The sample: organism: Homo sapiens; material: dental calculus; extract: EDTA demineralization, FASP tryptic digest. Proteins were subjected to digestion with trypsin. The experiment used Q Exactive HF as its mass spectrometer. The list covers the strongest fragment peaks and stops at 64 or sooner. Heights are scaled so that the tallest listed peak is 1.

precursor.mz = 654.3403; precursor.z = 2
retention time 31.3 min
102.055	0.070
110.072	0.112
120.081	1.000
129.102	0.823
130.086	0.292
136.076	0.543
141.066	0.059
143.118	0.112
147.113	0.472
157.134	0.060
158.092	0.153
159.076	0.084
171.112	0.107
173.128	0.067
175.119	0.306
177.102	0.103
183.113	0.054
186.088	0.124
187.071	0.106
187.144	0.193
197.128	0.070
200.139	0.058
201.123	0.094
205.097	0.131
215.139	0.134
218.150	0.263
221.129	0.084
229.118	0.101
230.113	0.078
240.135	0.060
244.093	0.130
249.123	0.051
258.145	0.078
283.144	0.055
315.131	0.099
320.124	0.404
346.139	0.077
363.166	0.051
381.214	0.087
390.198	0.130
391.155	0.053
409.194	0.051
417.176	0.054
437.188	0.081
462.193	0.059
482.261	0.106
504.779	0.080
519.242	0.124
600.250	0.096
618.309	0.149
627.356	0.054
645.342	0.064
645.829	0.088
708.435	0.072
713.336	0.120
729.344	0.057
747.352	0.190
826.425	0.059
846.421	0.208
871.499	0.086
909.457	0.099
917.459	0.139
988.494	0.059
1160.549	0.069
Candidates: {"NANHYLITYAK": "confident, 99%"}
Monoisotopic mass: 1306.6670 Da | Precursor error: -0.7 ppm | Observed mass: 1306.666 Da
Fragment annotation: 110.07 -> immonium H, 129.10 -> y1-18, 130.09 -> y1-17, 136.08 -> immonium Y, 147.11 -> y1, 158.09 -> a2, 186.09 -> b2, 200.14 -> y2-18, 201.12 -> y2-17, 218.15 -> y2, 381.21 -> y3, 409.19 -> a4, 437.19 -> b4, 482.26 -> y4, 504.78 -> y8^2+, 600.25 -> b5, 645.34 -> parent-18^2+, 645.83 -> parent-17^2+, 708.44 -> y6, 713.34 -> b6, 826.43 -> b7, 871.50 -> y7, 909.46 -> b8-18